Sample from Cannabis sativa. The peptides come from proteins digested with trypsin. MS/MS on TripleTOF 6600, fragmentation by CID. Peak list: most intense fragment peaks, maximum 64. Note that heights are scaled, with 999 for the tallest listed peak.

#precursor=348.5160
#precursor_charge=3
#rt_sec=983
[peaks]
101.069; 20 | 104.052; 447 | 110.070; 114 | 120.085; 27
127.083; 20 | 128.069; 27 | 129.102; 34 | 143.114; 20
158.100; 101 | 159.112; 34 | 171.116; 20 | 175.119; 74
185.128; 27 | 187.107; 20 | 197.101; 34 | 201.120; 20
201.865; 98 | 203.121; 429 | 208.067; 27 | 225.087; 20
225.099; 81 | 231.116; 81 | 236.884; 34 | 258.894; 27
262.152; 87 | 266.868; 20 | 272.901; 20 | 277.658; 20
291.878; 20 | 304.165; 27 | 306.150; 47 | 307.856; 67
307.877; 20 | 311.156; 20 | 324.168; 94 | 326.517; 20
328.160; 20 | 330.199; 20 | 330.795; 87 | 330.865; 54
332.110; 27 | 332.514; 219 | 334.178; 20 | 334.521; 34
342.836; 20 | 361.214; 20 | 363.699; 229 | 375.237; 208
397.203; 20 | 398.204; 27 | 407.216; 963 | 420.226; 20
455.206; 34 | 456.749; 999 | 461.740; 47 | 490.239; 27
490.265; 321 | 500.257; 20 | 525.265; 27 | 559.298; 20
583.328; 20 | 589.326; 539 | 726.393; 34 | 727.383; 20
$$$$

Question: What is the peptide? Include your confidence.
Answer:
- MVSHVDLSR - confident

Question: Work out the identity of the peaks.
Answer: 175.119 is y1, 262.152 is y2, 375.237 is y3, 490.265 is y4, 589.326 is y5, 726.393 is y6, 363.699 is y6++, 407.216 is y7++, 456.749 is y8++, 231.116 is b2, 455.206 is b4, 398.204 is y7-H2O++, 203.121 is a2, 342.836 is p-NH3+++, 159.112 is internal VS-CO, 187.107 is internal VS, 225.099 is internal SH, 324.168 is internal VSH, 104.052 is Imm-M, 110.070 is Imm-H

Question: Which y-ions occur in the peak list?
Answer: y1, y2, y3, y4, y5, y6, y7 and y8.

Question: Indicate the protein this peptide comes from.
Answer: Leucine-rich repeat-containing N-terminal plant-type domain-containing protein (G4B88_012291, A0A7J6I592), residues 635 to 643 (other genes whose proteins hold it: 2).

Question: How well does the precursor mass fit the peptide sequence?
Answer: m/z (calc) = 348.5149; error = +3.1 ppm.